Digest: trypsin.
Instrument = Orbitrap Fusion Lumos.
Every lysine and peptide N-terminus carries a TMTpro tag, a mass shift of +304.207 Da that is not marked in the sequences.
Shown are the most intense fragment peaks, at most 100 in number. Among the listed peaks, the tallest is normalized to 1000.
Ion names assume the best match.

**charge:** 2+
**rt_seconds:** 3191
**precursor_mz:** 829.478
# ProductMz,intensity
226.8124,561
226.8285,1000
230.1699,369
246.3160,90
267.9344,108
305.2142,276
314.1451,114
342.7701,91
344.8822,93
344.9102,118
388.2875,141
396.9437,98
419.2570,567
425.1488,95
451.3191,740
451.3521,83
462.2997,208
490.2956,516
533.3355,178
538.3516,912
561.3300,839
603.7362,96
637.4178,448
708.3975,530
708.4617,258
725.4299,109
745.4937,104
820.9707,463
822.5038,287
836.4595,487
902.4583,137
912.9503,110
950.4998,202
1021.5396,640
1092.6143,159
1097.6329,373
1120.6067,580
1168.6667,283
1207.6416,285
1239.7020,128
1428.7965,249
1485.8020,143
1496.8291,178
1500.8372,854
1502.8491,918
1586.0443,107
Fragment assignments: intact tag (305.2142), int(QNA) (314.1451), b1 (419.2570), y1 (451.3191), a2 (462.2997), b2 (490.2956), a3 (533.3355), y2 (538.3516), b3 (561.3300), y3 (637.4178), b4 (708.3975), y4 (708.4617), prec-NH3²⁺ (820.9707), y5 (822.5038), b5 (836.4595), b6 (950.4998), b7 (1021.5396), a8 (1092.6143), y7 (1097.6329), b8 (1120.6067), y8 (1168.6667), b9 (1207.6416), y9 (1239.7020)
Interpretation: NAAFQNAVSK [0.99]
Modifications: only the fixed ones | Chemical formula: C61[13C]14H122N16[15N]4O21 | Share of listed intensity explained: 62% | Bond coverage: 9 of 9